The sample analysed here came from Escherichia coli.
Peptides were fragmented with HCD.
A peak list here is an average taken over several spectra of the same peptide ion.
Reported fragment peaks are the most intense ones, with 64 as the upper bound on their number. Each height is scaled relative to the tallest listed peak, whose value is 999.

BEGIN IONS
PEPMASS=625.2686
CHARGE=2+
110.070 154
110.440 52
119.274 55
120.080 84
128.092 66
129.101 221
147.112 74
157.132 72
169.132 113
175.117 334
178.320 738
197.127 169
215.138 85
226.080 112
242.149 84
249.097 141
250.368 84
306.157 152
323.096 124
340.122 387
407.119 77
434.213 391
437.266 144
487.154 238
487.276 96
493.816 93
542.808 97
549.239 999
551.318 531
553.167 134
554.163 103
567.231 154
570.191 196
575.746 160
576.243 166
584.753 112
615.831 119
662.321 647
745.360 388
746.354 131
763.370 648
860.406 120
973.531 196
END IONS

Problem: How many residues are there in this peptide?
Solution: Its length is 10 residues.

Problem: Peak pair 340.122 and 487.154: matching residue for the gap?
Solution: Difference 147.032, in line with methionine (M) with oxidation (residue mass 147.035).

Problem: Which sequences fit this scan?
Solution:
* Q[Gln->pyro-Glu]NNM[Oxidation]TLDQMR | confident, 99%

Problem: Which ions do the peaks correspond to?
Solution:
- 175.117: y1
- 197.127: int(TL-H2O)
- 215.138: int(TL)
- 226.080: b2
- 306.157: y2
- 323.096: b3-NH3
- 340.122: b3
- 434.213: y3
- 487.154: b4
- 549.239: y4
- 570.191: b5-H2O
- 662.321: y5
- 745.360: y6-H2O
- 746.354: y6-H2O 13C
- 763.370: y6

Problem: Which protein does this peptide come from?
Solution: Chaperone SurA (surA, P0ABZ6), residues 106 to 115.

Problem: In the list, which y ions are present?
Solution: y1, y2, y3, y4, y5 and y6.

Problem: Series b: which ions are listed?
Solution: b2, b3 and b4.

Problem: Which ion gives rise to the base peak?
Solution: m/z: 549.239 | Ion: y4 | Description: the last 4 residues (DQMR), charge 1+